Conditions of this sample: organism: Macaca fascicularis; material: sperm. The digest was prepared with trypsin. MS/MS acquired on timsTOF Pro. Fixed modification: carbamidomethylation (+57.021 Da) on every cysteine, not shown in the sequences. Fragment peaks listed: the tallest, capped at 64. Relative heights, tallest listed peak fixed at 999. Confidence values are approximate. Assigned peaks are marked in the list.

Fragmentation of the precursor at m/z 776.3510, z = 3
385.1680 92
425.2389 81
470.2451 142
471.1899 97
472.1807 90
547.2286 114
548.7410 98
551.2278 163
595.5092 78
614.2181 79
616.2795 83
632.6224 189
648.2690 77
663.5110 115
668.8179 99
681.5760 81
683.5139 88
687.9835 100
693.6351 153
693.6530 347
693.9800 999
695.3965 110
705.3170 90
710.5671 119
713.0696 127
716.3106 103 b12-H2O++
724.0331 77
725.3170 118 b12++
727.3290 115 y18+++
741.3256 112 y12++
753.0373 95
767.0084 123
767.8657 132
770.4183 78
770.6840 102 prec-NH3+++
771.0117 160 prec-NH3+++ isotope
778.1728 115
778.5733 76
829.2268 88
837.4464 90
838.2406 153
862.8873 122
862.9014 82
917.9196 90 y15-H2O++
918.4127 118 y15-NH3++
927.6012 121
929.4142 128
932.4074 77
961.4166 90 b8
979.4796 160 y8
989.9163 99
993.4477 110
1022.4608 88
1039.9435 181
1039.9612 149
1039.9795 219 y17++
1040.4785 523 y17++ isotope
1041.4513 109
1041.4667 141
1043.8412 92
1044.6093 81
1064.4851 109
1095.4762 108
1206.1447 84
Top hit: FTPEENKDYSHTLTCVTER [likely, 65%]; else none of these [long shot, 35%]
Precursor neutral mass: 2326.031 Da